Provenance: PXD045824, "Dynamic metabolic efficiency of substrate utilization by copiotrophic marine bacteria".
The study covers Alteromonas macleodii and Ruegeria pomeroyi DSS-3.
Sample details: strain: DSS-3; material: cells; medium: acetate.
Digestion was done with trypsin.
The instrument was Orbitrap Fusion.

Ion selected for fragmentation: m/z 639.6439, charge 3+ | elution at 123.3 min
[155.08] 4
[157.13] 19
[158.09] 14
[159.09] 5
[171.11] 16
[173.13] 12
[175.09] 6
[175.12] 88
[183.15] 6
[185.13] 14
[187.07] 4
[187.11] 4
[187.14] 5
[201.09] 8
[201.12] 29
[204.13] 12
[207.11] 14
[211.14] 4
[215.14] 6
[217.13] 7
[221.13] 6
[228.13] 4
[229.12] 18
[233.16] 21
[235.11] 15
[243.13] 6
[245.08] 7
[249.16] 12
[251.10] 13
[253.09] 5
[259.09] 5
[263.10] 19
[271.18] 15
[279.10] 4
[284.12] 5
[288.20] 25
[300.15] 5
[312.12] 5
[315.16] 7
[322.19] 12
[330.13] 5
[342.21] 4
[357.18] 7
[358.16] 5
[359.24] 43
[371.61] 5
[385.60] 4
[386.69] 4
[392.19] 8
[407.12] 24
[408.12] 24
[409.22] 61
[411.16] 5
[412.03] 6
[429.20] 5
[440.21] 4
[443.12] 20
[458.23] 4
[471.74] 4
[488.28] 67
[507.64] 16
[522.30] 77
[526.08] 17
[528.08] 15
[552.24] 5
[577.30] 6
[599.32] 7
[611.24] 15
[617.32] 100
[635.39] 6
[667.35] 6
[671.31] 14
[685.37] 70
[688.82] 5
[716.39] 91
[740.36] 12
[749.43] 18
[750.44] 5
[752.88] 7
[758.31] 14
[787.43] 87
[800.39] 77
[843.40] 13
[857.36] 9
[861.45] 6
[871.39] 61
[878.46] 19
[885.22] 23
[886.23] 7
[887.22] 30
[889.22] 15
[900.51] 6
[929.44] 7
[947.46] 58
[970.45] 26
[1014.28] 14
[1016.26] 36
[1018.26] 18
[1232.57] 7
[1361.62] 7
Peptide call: LFGTHDEAVFDYLSFR, 0.98
Calculated monoisotopic mass: 1915.9105 Da | Mass error: -0.3 ppm | Intensity explained: 34% | Bond coverage: 9 of 15 | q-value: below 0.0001 | Precursor neutral mass: 1915.910 Da | Order not shown by the fragments: L1-D6, E7-A8
What each peak is: 175.12 = y1; 322.19 = y2; 409.22 = y3; 522.30 = y4; 685.37 = y5; 800.39 = y6; 947.46 = y7; 671.31 = b6; 871.39 = b8; 970.45 = b9; 158.09 = y1-NH3; 392.19 = y3-NH3; 929.44 = y7-H2O; 233.16 = a2; 843.40 = a8; 300.15 = int EAV; 411.16 = int GTHD
Another precursor seems to contribute: IDQTLGPEALENLYALR/3 at m/z 639.34, with 229.12 = b2; 288.20 = y2; 357.18 = b3; 359.24 = y3; 458.23 = b4; 635.39 = y5; 749.43 = y6